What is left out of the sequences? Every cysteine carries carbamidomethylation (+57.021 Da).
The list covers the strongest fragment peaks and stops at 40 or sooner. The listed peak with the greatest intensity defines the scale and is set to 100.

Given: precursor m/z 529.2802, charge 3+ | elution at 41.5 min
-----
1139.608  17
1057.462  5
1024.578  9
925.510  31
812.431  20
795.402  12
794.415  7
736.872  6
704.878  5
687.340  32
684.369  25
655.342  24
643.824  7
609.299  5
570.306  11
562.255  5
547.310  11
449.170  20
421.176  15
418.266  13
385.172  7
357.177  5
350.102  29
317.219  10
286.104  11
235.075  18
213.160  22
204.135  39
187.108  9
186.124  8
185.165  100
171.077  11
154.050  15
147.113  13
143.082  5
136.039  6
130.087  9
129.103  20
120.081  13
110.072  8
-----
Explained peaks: 147.113: y1 +K; 204.135: y2 +G; 317.219: y3 +I; 418.266: y4 +T; 547.310: y5 +E; 684.369: y6 +H; 812.431: y7 +Q; 925.510: y8 +I; 1024.578: y9 +V; 1139.608: y10 +D; 570.306: y10++; 643.824: y11++ +M(ox); 687.340: y12++ +S; 736.872: y13++ +V; 213.160: b2 +IV; 562.255: b5 +SM(ox)D; 129.103: y1-H2O; 130.087: y1-NH3; 186.124: y2-H2O; 187.108: y2-NH3; 794.415: y7-H2O; 795.402: y7-NH3; 655.342: y12-CH4SO++; 704.878: y13-CH4SO++; 185.165: a2; 235.075: int. SM(ox); 350.102: int. SM(ox)D; 449.170: int. VSM(ox)D; 110.072: Imm-H
Interpretation: IVSM(ox)DVIQHETIGK (prob. 0.99)
Modifications: oxidation on M4
Formula: C68H116N18O23S
Intensity explained: 85%
Bond coverage: 13 of 13
Protein: X-ray repair cross-complementing protein 5 (XRCC5, P13010)
Position in protein: 112-125
Taxon: Homo sapiens
Measured neutral mass: 1584.819 Da
Order taken from the database: none

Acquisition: Sampled organism(s): Homo sapiens. Sample conditions: material: bladder tissue; method: LC-MS/MS, Q Exactive HF. MS/MS fragmentation: HCD.